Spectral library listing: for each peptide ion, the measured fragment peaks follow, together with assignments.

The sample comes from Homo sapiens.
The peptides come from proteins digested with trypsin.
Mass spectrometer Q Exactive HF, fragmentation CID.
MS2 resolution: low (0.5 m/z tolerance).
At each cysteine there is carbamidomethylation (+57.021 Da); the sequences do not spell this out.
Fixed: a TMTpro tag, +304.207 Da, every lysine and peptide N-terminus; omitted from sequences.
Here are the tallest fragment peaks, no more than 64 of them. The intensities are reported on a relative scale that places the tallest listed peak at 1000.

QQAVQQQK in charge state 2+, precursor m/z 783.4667
731.1,1000
1408.7,273
775.0,239
1410.8,238
632.4,153 "b3"
765.4,153
1409.7,146
1405.8,143
859.5,139 "b5"
835.5,135 "y4"
451.3,126 "y1"
561.3,117 "b2"
707.4,114 "y3"
579.4,112 "y2"
1133.6,112 "y7"
1005.6,103 "y6"
934.5,100 "y5"
433.3,99 "b1"
1115.6,99 "b7"
987.5,99 "b6"
1411.8,94
1407.9,84
1336.8,81
690.4,75 "y3-NH3"
774.4,68 "precursor-H2O^2+"
1406.8,67
818.4,63 "y4-NH3"
1116.6,58
748.4,55
562.3,48
766.3,48
751.5,46
676.4,44
734.5,42
732.4,40
1096.8,39
719.6,37
747.3,36
1404.7,36
668.9,33
988.5,32
738.6,32
817.4,31
737.3,30
1261.6,30
750.5,30
1134.6,28 "y7 isotope"
611.1,27
618.4,27
689.5,27 "y3-H2O"
755.5,24
305.3,23
721.4,23
758.3,22
450.4,22
703.4,22 "a4"
752.7,21
891.5,21
708.4,21 "y3 isotope"
633.3,21 "b3 isotope"
675.4,21
992.4,20
667.8,20
836.4,20 "y4 isotope"
Est. probability: 99%

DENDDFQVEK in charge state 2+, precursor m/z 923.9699
893.4,1000 "b5"
871.8,839
954.6,735 "y5"
778.3,619 "b4"
1069.6,617 "y6"
1689.8,591
451.3,438 "y1"
1396.6,437 "b9"
915.3,415 "precursor-H2O^2+"
580.4,391 "y2"
1168.5,391 "b7"
1691.8,391
1267.6,339 "b8"
1690.8,329
679.5,328 "y3"
420.3,257 "b1"
892.1,237
1686.8,226
1427.7,223 "y9"
1692.8,215
906.3,211
1040.4,208 "b6"
1688.8,197
894.4,193 "b5 isotope"
1397.6,150 "b9 isotope"
742.5,145
1298.7,138 "y8"
807.5,138 "y4"
955.5,134 "y5 isotope"
1070.5,130 "y6 isotope"
779.3,124 "b4 isotope"
1687.8,123
549.3,121 "b2"
1617.8,119
895.4,110
1268.6,110 "b8 isotope"
692.4,104
562.4,101 "y2-H2O"
579.4,99
824.1,96
1672.8,90
874.0,89
663.3,87 "b3"
901.7,85
1169.6,79 "b7 isotope"
918.6,77
912.3,76
900.8,72
907.5,69
790.6,69 "y4-NH3"
888.9,68
1184.6,67 "y7"
1428.7,64 "y9 isotope"
796.3,59
1542.8,58
789.5,56 "y4-H2O"
1671.8,56
834.5,54
1674.8,54
1130.7,51
1031.6,50
1118.7,50
833.4,50
680.4,50 "y3 isotope"
Est. probability: 99%